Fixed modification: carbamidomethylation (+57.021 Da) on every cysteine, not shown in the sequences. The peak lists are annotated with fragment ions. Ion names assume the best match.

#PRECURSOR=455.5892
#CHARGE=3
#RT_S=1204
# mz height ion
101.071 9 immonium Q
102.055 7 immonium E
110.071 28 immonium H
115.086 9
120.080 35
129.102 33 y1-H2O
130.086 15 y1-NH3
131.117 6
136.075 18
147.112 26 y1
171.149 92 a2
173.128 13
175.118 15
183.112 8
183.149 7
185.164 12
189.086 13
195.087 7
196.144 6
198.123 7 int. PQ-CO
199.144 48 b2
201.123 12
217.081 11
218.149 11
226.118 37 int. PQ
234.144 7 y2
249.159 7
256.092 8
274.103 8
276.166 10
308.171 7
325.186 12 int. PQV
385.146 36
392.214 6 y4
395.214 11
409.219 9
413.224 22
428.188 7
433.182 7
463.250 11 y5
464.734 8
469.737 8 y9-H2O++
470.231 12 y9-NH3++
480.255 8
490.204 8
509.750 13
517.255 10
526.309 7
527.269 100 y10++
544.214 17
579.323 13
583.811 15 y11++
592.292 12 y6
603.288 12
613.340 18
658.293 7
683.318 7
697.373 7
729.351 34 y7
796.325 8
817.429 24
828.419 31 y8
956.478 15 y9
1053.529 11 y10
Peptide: VVLPQVHEATGSK
ID confidence: very strong, 99%
Other possibilities: none close
Molecular formula: C60H101N17O19
Calculated mass: 1363.7460 Da
Precursor error: -0.1 ppm
Share of listed intensity explained: 54%
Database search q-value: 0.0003
Order not fixed by the main ion series: T10-G11

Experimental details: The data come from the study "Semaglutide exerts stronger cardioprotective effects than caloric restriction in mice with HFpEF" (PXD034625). Taxonomy: Mus musculus. Sample conditions: material: blood plasma. Protease for the digest: trypsin. Method used for fragmentation: HCD.